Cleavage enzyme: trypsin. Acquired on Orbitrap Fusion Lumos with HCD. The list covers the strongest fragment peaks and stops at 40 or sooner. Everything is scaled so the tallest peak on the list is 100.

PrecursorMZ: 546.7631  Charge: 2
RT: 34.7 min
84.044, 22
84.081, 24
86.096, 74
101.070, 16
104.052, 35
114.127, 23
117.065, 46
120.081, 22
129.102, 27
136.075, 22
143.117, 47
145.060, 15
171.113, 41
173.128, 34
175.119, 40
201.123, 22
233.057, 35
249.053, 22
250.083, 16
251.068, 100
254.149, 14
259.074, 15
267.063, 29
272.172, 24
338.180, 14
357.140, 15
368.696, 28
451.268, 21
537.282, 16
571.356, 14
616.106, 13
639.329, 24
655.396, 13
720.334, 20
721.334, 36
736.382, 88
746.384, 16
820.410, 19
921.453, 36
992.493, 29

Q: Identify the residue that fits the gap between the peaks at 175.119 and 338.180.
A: The step is 163.061; tyrosine (Y) has residue mass 163.063 and matches it.

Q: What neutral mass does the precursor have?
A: Multiplying (m/z − 1.00728) by 2 gives a neutral mass of 1091.512 Da.

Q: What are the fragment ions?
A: 84.04: a1, 86.10: imm L/I, 101.07: imm Q, 104.05: imm M, 136.08: imm Y, 175.12: y1, 338.18: y2, 357.14: b4, 368.70: y6^2+, 451.27: y3, 639.33: y5, 736.38: y6

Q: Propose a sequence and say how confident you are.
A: [-17.0265]-QTGSPGMIYR (high, 98%)

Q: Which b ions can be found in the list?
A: b4.

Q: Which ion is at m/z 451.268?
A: The signal at m/z 451.268 is annotated y3: the last 3 residues (IYR), charge 1+.